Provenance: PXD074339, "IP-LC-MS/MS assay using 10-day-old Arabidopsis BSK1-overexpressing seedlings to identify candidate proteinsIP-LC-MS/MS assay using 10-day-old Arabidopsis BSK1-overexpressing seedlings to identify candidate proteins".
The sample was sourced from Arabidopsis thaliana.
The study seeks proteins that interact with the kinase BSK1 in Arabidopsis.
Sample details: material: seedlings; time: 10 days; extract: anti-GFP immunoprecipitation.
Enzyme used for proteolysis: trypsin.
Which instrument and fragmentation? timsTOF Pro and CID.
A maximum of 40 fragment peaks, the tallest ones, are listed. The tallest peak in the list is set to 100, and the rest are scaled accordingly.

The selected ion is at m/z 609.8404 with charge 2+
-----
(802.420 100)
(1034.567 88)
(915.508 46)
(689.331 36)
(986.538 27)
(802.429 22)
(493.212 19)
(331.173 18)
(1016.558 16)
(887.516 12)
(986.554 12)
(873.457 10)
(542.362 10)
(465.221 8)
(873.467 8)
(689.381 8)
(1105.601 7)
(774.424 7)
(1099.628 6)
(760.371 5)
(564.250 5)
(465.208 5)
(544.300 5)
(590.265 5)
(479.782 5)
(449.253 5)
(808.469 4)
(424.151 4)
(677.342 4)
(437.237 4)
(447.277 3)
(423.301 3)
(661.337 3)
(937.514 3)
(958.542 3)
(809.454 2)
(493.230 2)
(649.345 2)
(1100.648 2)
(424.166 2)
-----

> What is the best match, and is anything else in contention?
* IAPEEHPVLLT	0.99

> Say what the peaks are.
542.362 [y5], 808.469 [y7], 937.514 [y8], 1034.567 [y9], 1105.601 [y10], 873.457 [b8], 437.237 [b8^2+], 986.538 [b9], 1099.628 [b10], 1016.558 [y9-18], 544.300 [y10-18^2+], 958.542 [a9], 423.301 [internal PVLL], 447.277 [internal HPVL], 493.212 [internal PEEH], 590.265 [internal PEEHP], 689.331 [internal PEEHPV]

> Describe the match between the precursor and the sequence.
The theoretical m/z is 609.8401, which gives an error of +0.5 ppm.

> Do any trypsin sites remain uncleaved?
Count: 0.

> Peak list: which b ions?
b8, b9 and b10.

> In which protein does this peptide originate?
Actin-8 (ACT8, Q96293), residues 98 to 108; number of other genes with the same peptide: 4.